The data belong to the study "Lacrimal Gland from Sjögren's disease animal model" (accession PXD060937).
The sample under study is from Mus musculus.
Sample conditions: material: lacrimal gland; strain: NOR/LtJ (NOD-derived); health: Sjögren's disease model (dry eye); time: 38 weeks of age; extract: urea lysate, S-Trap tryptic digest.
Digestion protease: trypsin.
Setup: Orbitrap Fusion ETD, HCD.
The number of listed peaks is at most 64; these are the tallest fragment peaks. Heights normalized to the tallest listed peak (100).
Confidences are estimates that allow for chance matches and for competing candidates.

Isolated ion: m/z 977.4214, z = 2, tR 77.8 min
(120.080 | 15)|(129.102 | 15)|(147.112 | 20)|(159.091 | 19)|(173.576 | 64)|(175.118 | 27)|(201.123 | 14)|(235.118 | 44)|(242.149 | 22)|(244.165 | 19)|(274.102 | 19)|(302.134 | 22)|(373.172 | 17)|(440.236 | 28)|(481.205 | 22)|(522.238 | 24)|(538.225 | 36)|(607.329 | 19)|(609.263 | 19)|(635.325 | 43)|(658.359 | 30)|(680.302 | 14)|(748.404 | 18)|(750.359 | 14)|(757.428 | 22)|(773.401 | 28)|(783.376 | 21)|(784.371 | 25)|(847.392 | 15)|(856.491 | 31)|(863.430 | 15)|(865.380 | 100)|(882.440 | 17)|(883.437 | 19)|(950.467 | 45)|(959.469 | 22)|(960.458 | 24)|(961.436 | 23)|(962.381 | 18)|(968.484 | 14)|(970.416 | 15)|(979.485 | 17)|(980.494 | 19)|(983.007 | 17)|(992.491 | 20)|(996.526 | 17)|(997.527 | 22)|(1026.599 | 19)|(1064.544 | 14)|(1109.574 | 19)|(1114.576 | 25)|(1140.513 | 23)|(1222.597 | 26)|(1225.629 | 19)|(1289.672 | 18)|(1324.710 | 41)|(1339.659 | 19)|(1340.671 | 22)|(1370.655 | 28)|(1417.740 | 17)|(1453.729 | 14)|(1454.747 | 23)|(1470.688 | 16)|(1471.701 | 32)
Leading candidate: WNSPAEEGLSDC[Methylthio]EVFPK
Assignment confidence: 90%
Molecular formula: C85H124N20O29S2
Cleavages seen: 4 of 16
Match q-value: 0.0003
Source protein: Heat shock 70 kDa protein 4 (Hspa4, Q61316)
Protein positions: 406-422
Neutral mass: 1952.828 Da
Stretches of unproven order: W1-E7, G8-L9, S10-F15
Peak assignments: y1 147.112 | y2 244.165 | y8 970.416 | y10 1140.513 | y1-18 129.102 | Imm-F 120.080 | Imm-W 159.091
Probable co-eluting peptide: VSDAISTQYPVVDHEFDAVVVGAGGAGLR (3+, m/z 977.16): y1 175.118 | b3 302.134 | b4 373.172 | y8 658.359 | y9 757.428 | y12 1026.599 | y15 1417.740